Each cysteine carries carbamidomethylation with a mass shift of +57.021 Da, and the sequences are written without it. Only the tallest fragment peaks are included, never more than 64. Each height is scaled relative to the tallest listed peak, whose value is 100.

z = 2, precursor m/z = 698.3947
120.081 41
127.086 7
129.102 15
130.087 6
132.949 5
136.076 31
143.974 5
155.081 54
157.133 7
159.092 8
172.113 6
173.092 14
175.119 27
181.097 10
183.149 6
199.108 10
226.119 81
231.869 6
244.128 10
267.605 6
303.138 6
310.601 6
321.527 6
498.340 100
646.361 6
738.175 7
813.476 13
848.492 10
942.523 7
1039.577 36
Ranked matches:
1. ATALPESLDPLLR [99%]
Molecular formula: C62H106N16O20; Monoisotopic mass: 1394.7769 Da; Error: -1.5 ppm; Explained intensity: 62%; Backbone bonds with an ion: 7 of 12; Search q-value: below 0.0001; Protein match: Single-stranded-DNA-specific exonuclease RecJ (recJ, B4F0M8); Protein positions: 15-27; Taxon: Proteus mirabilis; Stretches of unproven order: A1-T2, S7-D9, P10-L12
Assignments:
m/z 155.081: b2-H2O
m/z 173.092: b2
m/z 175.119: y1
m/z 226.119: b3-H2O
m/z 244.128: b3
m/z 498.340: y4
m/z 813.476: y7
m/z 942.523: y8
m/z 1039.577: y9

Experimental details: The study's record names Candida albicans and Proteus mirabilis HI4320. Sample details: strain: HI4320; medium: KBM cell culture medium; treatment: none (unconditioned medium); time: 5 h. The proteins had been digested by trypsin. Spectra from Q Exactive HF.